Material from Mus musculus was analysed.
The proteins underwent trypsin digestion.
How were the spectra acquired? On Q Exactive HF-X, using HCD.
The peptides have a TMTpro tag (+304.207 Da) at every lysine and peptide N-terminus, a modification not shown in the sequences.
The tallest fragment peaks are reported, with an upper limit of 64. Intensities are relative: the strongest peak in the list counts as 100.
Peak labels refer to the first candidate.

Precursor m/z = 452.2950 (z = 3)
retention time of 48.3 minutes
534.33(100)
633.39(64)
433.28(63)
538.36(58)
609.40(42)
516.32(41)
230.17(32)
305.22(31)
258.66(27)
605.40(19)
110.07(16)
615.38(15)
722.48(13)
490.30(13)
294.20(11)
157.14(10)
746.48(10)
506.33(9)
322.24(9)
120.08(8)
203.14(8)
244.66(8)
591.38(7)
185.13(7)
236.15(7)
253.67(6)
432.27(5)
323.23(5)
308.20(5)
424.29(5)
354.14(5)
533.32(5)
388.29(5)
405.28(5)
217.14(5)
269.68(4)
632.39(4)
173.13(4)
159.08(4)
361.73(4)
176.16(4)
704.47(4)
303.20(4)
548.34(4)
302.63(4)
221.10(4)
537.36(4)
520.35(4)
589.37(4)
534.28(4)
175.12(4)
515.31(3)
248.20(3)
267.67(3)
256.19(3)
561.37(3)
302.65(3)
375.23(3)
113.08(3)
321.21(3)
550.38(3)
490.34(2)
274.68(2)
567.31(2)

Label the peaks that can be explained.
538.36 -> y2, 269.68 -> y2^2, 609.40 -> y3, 722.48 -> y4, 433.28 -> b1, 534.33 -> b2, 633.39 -> b3, 746.48 -> b4, 520.35 -> y2-H2O, 591.38 -> y3-H2O, 704.47 -> y4-H2O, 516.32 -> b2-H2O, 615.38 -> b3-H2O, 405.28 -> a1, 506.33 -> a2, 605.40 -> a3, 157.14 -> internal-LA-CO, 159.08 -> internal-AS, 185.13 -> internal-LA, 305.22 -> tag ion

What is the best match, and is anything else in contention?
QTVLASK
Confidence: fairly high, 95%

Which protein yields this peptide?
Eukaryotic translation initiation factor 3 subunit C (Eif3c, Q8R1B4), residues 247 to 253.

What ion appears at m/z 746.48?
Ion: b4. m/z: 746.48. Corresponds to the first 4 residues (QTVL), charge 1+.

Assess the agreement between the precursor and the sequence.
Calculation gives m/z 452.2898, hence an error of +11.4 ppm.

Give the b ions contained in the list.
b1, b2, b3 and b4.